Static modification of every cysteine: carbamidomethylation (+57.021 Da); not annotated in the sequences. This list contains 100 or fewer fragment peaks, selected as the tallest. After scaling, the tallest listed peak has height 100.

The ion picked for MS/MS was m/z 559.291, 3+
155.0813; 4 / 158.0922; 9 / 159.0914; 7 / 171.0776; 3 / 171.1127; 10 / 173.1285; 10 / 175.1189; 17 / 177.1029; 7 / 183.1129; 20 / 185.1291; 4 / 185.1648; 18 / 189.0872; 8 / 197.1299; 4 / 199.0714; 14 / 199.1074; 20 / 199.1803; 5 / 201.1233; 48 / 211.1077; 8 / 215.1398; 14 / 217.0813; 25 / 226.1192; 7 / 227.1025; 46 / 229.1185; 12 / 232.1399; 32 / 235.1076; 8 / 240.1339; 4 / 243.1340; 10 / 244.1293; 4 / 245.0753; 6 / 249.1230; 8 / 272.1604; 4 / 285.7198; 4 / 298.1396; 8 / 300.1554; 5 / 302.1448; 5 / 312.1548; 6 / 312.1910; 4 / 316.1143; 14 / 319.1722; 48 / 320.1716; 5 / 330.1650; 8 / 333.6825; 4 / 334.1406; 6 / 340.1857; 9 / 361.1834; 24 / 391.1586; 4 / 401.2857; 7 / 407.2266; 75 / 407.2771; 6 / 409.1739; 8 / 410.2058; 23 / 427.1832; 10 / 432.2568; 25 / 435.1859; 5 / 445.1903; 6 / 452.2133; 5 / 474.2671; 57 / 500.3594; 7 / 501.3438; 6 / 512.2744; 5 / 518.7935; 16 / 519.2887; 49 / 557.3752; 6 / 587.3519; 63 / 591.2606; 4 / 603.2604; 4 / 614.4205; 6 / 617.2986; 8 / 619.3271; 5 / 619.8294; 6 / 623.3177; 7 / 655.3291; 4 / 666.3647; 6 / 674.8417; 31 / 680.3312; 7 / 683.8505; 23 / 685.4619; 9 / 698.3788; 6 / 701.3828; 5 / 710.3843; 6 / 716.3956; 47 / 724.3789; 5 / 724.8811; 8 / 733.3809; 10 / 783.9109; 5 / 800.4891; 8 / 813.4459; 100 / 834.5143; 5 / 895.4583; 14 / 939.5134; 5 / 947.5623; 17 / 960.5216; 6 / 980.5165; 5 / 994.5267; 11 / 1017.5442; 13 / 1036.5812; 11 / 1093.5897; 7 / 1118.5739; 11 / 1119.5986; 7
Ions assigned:
m/z 175.12: y1 +R
m/z 232.14: y2 +G
m/z 361.18: y3 +E
m/z 474.27: y4 +L
m/z 587.35: y5 +I
m/z 716.40: y6 +E
m/z 813.45: y7 +P
m/z 407.23: y7++
m/z 960.52: y8 +F
m/z 1017.54: y9 +G
m/z 1118.57: y10 +T
m/z 724.38: y13++ +SEI
m/z 229.12: b2 +EV
m/z 445.19: b4 +SE
m/z 158.09: y1-NH3
m/z 698.38: y6-H2O
m/z 211.11: b2-H2O
m/z 298.14: b3-H2O
m/z 427.18: b4-H2O
m/z 201.12: a2
m/z 189.09: int(SE-CO)
m/z 197.13: int(IT-H2O)
m/z 199.07: int(SE-H2O)
m/z 199.11: int(PE-CO)
m/z 215.14: int(IT)
m/z 217.08: int(SE)
m/z 227.10: int(PE)
m/z 243.13: int(EI)
m/z 272.16: int(ITG)
m/z 300.16: int(LEG)
m/z 312.15: int(SEI-H2O)
m/z 330.17: int(SEI)
m/z 340.19: int(PEI)
m/z 724.88: y13++ isotope
Assignment: EVSEITGFPEILEGR 0.99
Elemental formula: C74H118N18O26
Intensity explained: 54%
Bonds covered: 12 of 14
Protein match: Bifunctional purine biosynthesis protein PurH (purH, O67775)
Organism: Aquifex aeolicus
Observed mass: 1674.851 Da

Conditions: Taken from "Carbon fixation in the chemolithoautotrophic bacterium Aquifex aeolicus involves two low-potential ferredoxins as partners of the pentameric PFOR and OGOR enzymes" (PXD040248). Organism: Aquifex aeolicus. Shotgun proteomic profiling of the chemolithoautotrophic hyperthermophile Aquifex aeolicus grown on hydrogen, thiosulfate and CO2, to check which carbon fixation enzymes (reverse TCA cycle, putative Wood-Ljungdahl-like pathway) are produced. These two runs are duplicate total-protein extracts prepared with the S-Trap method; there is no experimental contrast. Conditions of this sample: strain: VF5; material: cells; medium: SME mineral medium with H2/CO2 and thiosulfate; time: late exponential phase; extract: soluble fraction. Digestion enzyme: trypsin. The measurements used Q Exactive as the mass spectrometer and HCD for fragmentation.